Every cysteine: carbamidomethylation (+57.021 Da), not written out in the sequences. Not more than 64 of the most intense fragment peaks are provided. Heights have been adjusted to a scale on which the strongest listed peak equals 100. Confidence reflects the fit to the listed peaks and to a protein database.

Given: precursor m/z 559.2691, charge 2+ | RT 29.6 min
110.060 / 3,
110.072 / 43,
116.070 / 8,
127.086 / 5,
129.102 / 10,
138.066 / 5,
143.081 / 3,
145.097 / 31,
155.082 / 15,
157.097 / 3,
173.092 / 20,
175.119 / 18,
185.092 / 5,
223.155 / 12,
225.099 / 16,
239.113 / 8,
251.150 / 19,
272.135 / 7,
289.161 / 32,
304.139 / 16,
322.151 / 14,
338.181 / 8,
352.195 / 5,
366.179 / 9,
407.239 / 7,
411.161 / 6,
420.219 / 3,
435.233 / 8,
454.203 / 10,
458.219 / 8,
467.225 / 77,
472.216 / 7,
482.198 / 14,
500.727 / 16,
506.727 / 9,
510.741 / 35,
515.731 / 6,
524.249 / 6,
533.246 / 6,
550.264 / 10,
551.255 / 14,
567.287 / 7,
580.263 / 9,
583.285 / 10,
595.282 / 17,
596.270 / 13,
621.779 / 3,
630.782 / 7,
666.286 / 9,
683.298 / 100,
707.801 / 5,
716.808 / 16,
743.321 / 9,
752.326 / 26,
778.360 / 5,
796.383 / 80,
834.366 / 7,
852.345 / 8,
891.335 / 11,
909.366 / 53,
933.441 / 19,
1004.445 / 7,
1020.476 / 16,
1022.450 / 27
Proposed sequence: PSHLSEYER (very high)
PTMs: none | Molecular formula: C48H72N14O17 | Mass error: +3.3 ppm | Share of listed intensity explained: 52% | Bonds covered: 7 of 8 | Protein match: Cell cycle checkpoint protein RAD17 (RAD17, O75943) | Organism: Homo sapiens | Precursor neutral mass: 1116.524 Da | Order taken from the database: Y7-E8
Peaks accounted for:
imm(H)	110.072
a2	157.097
y1	175.119
b2	185.092
internal HL-CO	223.155
internal SH	225.099
internal HL	251.150
b3-H2O	304.139
b3	322.151
internal SHL	338.181
a4	407.239
b4	435.233
y7-H2O++	458.219
y3	467.225
b8++	472.216
y8++	510.741
p-H2O++	550.264
y4	596.270
y5	683.298
y6	796.383
y7	933.441
y8	1020.476

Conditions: Derived from Homo sapiens. Ions fragmented via HCD.